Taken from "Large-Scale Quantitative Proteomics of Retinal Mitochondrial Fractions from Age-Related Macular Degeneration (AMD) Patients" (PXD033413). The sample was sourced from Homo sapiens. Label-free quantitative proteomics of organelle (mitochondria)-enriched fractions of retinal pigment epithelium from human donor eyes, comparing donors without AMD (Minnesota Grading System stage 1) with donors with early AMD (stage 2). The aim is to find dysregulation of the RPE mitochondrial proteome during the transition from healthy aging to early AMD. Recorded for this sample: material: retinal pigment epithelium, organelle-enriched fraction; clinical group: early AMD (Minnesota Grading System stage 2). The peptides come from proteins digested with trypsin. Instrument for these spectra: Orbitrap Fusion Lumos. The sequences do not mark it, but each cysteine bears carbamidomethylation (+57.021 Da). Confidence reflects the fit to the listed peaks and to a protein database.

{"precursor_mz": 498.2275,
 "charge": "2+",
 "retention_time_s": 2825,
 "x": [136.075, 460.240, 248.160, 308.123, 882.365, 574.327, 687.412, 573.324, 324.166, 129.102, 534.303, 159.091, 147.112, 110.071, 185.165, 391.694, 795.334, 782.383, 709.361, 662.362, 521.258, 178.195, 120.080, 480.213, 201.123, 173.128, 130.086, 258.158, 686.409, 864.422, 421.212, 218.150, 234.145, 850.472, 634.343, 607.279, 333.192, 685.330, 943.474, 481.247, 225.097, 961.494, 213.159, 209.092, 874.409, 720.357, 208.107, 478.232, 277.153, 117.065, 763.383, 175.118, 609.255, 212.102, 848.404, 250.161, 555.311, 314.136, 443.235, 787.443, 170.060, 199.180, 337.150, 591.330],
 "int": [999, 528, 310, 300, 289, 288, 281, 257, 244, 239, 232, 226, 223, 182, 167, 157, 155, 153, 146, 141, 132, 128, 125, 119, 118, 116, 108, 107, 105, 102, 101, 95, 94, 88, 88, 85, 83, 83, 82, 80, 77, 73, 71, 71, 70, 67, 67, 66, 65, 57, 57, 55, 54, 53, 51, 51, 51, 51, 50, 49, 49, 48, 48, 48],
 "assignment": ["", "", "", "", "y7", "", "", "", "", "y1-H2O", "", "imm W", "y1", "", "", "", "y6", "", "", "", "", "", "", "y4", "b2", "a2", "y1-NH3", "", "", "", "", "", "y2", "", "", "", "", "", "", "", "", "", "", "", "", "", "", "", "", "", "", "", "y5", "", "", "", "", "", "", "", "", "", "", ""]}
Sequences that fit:
- ISWEMDSK, near certain
Modified residues: none | Calculated monoisotopic mass: 994.4430 Da | Precursor mass error: -2.5 ppm | Matched intensity: 19% | Cleavages seen: 6 of 7 | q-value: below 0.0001 | Source protein: Phytanoyl-CoA hydroxylase-interacting protein-like (PHYHIPL, Q96FC7) | Position in protein: 68-75 | Observed mass: 994.440 Da
Likely co-fragmented peptide: SGYLLPDTK (2+), giving y2 248.160, b3 308.123, y4 460.240, y5 573.324, y6 686.409